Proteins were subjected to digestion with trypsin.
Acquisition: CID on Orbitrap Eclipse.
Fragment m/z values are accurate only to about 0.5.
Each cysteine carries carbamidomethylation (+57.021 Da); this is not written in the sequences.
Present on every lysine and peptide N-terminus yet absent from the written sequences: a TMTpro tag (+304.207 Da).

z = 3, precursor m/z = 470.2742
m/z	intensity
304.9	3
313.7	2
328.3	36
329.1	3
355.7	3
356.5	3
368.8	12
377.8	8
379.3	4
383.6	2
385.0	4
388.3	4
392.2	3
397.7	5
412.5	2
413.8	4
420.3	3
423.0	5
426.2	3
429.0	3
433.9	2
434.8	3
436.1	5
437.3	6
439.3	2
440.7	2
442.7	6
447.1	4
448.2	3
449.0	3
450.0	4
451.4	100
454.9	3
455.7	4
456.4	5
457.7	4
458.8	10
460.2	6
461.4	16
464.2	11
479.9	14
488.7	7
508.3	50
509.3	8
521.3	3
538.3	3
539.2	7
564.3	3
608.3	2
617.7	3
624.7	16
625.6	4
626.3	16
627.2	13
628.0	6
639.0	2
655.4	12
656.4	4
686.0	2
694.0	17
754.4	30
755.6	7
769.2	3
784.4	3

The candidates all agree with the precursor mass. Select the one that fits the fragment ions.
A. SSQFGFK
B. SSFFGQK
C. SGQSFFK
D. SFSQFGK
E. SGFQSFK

D, that is, SFSQFGK.

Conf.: firm
Annotated peaks:
- y3^2+, 328.3
- b4-H2O^2+, 368.8
- b5^2+ or y1, 451.4
- prec-H2O^3+, 464.2
- b6^2+, 479.9
- y2, 508.3
- b2, 539.2
- b3-H2O, 608.3
- b3, 626.3
- y3, 655.4
- y3 13C, 656.4
- b4, 754.4